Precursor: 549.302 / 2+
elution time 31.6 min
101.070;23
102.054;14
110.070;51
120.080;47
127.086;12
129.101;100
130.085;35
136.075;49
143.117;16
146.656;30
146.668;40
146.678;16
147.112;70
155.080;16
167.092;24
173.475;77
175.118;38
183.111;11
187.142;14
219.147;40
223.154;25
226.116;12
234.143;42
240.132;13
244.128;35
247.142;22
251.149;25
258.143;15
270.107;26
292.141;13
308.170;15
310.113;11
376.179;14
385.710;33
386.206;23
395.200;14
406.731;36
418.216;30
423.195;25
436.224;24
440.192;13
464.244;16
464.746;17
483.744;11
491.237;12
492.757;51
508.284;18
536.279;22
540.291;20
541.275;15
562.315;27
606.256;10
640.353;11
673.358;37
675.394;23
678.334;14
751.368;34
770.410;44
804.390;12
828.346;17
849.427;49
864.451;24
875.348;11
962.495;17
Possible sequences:
  LGDHITNLSK (prob. 50%)
  IGDHITNLSK (prob. 50%)
These differ only by I and L, which have the same mass.
Neutral mass: 1096.589 Da
Peaks accounted for, assuming the first:
y1-H2O	129.101
y1	147.112
imm H	110.070
y9++	492.757
y2	234.143
y7++	406.731
y1-NH3	130.085
b7	751.368
y5	562.315
b4	423.195
b8	864.451
y6	675.394
b5	536.279
precursor-H2O++	540.291
a5	508.284
y8++ 13C	464.746
y8++	464.244
a2	143.117
a3	258.143
a4	395.200
internal-GDH	310.113

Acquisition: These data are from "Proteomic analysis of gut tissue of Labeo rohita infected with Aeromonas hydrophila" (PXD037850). The sample derives from Labeo rohita. Recorded for this sample: material: intestine tissue; treatment: vehicle (PBS injection); time: 48 hours post infection. enzyme=trypsin. MS/MS on Orbitrap Fusion, fragmentation by HCD.